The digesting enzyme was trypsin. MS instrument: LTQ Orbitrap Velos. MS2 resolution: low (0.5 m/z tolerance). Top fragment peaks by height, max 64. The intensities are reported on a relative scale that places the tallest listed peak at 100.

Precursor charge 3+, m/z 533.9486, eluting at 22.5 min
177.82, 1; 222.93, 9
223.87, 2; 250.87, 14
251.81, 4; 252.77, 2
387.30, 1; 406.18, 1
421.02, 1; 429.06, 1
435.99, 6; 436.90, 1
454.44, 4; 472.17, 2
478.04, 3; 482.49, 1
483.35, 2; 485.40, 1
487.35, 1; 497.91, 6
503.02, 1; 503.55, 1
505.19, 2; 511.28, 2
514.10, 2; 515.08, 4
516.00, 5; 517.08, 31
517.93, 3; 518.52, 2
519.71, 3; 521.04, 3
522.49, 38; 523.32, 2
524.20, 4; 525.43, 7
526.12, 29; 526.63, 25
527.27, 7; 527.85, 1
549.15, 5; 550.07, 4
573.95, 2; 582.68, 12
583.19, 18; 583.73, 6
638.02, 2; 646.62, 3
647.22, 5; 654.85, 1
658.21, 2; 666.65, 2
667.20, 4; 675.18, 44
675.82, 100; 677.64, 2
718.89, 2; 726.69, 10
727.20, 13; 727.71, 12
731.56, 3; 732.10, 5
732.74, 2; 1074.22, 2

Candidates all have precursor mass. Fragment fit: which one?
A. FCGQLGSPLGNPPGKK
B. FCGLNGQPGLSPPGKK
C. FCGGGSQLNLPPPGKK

A

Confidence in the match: 0.99
What each peak is:
| m/z | ion |
|---|---|
| 675.82 | y14^2+ |
| 517.08 | y11-18^2+ |
| 526.63 | y11^2+ |
| 583.19 | y12^2+ |
| 250.87 | b2 |
| 727.71 | b15^2+ |
| 726.69 | y15^2+ |
| 222.93 | a2 |
| 435.99 | b4 |
| 497.91 | y10^2+ |
| 549.15 | b5 |
| 454.44 | y9^2+ |
| 646.62 | y13^2+ |
| 436.90 | b4 isotope |